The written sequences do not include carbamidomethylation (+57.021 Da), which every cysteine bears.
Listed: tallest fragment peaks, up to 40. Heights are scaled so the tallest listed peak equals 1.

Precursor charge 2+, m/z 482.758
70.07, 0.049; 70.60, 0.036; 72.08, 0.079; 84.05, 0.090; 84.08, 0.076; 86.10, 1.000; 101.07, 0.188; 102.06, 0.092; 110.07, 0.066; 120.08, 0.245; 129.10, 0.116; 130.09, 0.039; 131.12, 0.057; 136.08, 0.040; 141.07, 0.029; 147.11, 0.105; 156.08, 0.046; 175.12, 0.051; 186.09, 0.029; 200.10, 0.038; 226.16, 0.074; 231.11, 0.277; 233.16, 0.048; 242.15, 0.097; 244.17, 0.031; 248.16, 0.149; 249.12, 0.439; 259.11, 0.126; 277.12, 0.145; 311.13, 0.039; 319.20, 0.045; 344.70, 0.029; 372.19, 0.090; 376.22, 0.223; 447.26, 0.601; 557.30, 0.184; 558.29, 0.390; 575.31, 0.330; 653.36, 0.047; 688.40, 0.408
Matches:
#1 EFLQAGATK, 99%
Modified residues: none | Molecular formula: C43H69N11O14 | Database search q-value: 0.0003 | Residues the ladder does not order: E1-F2
Identified fragments: L/I immonium at 86.10; y5 at 447.26; a2 at 249.12; y7 at 688.40; y6-NH3 at 558.29; y6 at 575.31; F immonium at 120.08; y4 at 376.22; Q immonium at 101.07; y6-H2O at 557.30; y2 at 248.16; b2 at 277.12; b2-H2O at 259.11; y1-H2O at 129.10; y1 at 147.11; int(LQ) at 242.15; a1 at 102.06; b3-H2O at 372.19; E-H2O immonium at 84.05; K-NH3 immonium at 84.08; y3 at 319.20; y1-NH3 at 130.09; int(QA) at 200.10; y7²⁺ at 344.70

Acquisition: The sample comes from Pseudomonas aeruginosa BWHPSA046. Experimental condition: strain: PAO1; material: total cell lysate; extract: streptavidin enrichment of desthiobiotin-clicked proteins. The protease used was trypsin. Analysis was carried out on Q Exactive Plus. The software merged each recognised isotope cluster into one peak at charge 1.